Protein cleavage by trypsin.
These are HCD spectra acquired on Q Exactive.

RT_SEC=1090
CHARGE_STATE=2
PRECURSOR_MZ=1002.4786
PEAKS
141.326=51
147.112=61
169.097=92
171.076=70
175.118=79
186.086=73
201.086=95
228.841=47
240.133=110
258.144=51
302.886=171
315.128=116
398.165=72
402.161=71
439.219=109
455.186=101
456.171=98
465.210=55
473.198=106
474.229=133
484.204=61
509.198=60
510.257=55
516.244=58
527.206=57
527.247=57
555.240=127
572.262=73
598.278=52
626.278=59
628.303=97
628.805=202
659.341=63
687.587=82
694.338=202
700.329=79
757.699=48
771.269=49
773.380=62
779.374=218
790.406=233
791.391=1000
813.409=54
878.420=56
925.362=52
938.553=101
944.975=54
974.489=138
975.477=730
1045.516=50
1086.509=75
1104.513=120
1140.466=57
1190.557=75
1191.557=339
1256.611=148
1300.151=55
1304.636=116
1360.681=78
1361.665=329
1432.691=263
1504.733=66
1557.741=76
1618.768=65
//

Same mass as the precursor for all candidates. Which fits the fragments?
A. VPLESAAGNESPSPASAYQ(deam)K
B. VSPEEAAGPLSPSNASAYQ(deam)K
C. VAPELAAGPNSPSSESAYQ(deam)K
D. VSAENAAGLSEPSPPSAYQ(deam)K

D fits best.

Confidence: confident
Marked peaks: [(147.11, "y1"), (439.22, "y3"), (510.26, "y4"), (694.34, "y6"), (791.39, "y7"), (878.42, "y8"), (975.48, "y9"), (1104.51, "y10"), (1191.56, "y11"), (1304.64, "y12"), (1361.67, "y13"), (1432.69, "y14"), (258.14, "b3"), (572.26, "b6"), (700.33, "b8"), (813.41, "b9"), (773.38, "y7-18"), (1086.51, "y10-18"), (169.10, "b2-18"), (240.13, "b3-18"), (484.20, "b5-17"), (555.24, "b6-17"), (626.28, "b7-17"), (186.09, "int NA"), (201.09, "int AE"), (315.13, "int AEN"), (402.16, "int SAEN"), (516.24, "int PPSAY")]